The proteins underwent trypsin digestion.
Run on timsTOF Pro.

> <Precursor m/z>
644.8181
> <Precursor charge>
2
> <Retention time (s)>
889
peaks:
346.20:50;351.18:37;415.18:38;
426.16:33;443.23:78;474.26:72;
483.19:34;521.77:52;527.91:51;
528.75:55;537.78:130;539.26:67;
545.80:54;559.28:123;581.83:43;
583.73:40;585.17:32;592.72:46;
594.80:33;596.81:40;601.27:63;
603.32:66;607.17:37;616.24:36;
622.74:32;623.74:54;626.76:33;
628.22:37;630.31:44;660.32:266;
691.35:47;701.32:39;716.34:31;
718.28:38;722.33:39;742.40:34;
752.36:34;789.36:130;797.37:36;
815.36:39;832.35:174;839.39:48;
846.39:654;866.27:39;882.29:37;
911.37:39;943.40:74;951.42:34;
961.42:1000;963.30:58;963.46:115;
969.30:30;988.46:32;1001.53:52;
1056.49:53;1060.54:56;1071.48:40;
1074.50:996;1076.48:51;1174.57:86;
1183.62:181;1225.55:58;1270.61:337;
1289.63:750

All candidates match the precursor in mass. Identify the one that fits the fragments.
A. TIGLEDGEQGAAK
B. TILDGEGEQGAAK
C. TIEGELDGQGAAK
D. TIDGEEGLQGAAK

Answer: B, TILDGEGEQGAAK.

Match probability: 0.99
Fragment annotation: y4 346.20, y5 474.26, y6 603.32, y7 660.32, y8 789.36, y9 846.39, y10 961.42, y11 1074.50, b8 815.36, b11 1071.48, y9-NH3(2+) 415.18, y10-H2O 943.40, y11-H2O 1056.49, y11-H2O(2+) 528.75, b8-H2O 797.37